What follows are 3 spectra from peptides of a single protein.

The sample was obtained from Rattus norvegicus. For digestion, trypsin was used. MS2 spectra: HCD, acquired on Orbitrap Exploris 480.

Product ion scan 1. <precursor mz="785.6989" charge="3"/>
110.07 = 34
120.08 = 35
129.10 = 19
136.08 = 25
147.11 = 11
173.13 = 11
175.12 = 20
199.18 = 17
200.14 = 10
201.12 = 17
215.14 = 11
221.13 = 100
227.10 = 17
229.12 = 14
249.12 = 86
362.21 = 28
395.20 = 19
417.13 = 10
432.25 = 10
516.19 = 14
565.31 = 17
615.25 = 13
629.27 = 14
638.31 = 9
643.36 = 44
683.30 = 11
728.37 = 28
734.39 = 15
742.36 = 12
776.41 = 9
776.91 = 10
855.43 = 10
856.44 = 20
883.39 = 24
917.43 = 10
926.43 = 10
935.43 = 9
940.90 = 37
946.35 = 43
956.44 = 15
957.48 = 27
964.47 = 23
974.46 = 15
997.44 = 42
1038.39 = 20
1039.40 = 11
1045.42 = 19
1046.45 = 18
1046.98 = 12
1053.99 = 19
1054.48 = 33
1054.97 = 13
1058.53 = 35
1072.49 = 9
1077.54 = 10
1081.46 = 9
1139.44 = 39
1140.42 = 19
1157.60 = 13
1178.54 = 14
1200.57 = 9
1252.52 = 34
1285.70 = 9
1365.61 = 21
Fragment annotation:
110.07,imm(H)
120.08,imm(F)
136.08,imm(Y)
175.12,y1
201.12,internal-LD-CO
215.14,internal-IT
221.13,a2
229.12,internal-LD
249.12,b2
362.21,b3
395.20,y3
417.13,internal-DGDE
683.30,y12++
883.39,y16++
940.90,y17++
997.44,y18++
1038.39,y9
1053.99,y19++
1054.48,y19++ isotope
1139.44,y10
1252.52,y11
1365.61,y12
Possible peptides:
1) TFLLDGDEVIITGHC[+45.9877]QGDGYR, 99%

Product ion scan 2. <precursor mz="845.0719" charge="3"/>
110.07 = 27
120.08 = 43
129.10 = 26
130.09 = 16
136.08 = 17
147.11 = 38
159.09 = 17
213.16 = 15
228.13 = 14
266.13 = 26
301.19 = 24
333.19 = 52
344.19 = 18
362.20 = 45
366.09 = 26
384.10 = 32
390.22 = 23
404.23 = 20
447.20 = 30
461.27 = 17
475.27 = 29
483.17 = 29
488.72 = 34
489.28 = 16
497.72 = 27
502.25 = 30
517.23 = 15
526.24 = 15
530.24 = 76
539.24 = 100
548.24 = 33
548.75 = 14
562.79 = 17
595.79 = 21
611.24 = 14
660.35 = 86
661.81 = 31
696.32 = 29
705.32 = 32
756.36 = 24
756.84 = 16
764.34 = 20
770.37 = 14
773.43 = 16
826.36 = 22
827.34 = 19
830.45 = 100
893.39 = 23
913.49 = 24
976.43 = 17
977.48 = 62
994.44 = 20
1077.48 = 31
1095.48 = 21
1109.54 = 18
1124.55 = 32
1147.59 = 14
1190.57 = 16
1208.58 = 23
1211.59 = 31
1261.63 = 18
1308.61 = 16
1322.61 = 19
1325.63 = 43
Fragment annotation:
110.07,imm(H)
120.08,imm(F)
129.10,y1-H2O
130.09,y1-NH3
147.11,y1
159.09,imm(W)
228.13,internal-LN
266.13,b2
333.19,y2
404.23,y3
447.20,b7++
475.27,y4
488.72,b8-H2O++
497.72,b8++
502.25,b4
539.24,b9-H2O++
548.24,b9++
562.79,y10++
595.79,b10-H2O++
660.35,y6
661.81,b11++
696.32,b12-H2O++
705.32,b12++
764.34,b6
773.43,y7
830.45,y8
893.39,b7
913.49,y9-CH4SO
976.43,b8-H2O
977.48,y9
994.44,b8
1077.48,b9-H2O
1095.48,b9
1124.55,y10
1147.59,y11-CH4SO
1190.57,b10-H2O
1208.58,b10
1211.59,y11
1261.63,y12-CH4SO
1308.61,y12-NH3
1322.61,b11
1325.63,y12
Possible peptides:
1) HQHVFDETTLNSFM[+15.9949]GLGQAAWK, 99%

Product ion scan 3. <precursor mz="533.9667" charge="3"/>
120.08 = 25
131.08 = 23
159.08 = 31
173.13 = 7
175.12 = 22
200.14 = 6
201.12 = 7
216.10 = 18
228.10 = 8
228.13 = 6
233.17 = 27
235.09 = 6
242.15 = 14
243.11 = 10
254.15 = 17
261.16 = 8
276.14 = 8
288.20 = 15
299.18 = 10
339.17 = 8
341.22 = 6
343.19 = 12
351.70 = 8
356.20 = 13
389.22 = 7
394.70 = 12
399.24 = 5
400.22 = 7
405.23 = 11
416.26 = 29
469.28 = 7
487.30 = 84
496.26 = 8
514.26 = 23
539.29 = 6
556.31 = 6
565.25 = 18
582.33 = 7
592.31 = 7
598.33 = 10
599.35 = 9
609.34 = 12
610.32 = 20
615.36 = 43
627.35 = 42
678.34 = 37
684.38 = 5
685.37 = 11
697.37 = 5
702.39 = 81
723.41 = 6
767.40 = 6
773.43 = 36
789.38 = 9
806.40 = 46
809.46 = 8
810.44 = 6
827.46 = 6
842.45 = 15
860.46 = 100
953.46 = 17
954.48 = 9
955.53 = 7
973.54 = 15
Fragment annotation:
131.08,a2
159.08,b2
173.13,internal-SL-CO
175.12,y1
200.14,internal-NL-CO
201.12,internal-SL
216.10,internal-SQ
228.13,internal-NL
242.15,internal-LQ
243.11,internal-QN
254.15,b3-H2O
288.20,y2
341.22,internal-NLL
343.19,y6-NH3++
351.70,y6++
399.24,y3-NH3
400.22,b4
416.26,y3
469.28,internal-LQNL
487.30,y4
496.26,b5-H2O
514.26,b5
598.33,y5-NH3
599.35,a6
609.34,b6-H2O
610.32,b6-NH3
615.36,y5
627.35,b6
684.38,y6-H2O
702.39,y6
723.41,b7-NH3
773.43,y7
809.46,b8-H2O
810.44,b8-NH3
827.46,b8
842.45,y8-H2O
860.46,y8
955.53,y9-H2O
973.54,y9
Possible peptides:
1) ASLQNLLSASQAQLR, 99%

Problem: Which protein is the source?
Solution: Fumarylacetoacetase (Fah, P25093).

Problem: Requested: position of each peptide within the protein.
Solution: HQHVFDETTLNSFMGLGQAAWK (58-79), ASLQNLLSASQAQLR (83-97), TFLLDGDEVIITGHCQGDGYR (382-402).

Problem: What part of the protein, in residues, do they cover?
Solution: 58 of its 419 residues (14%).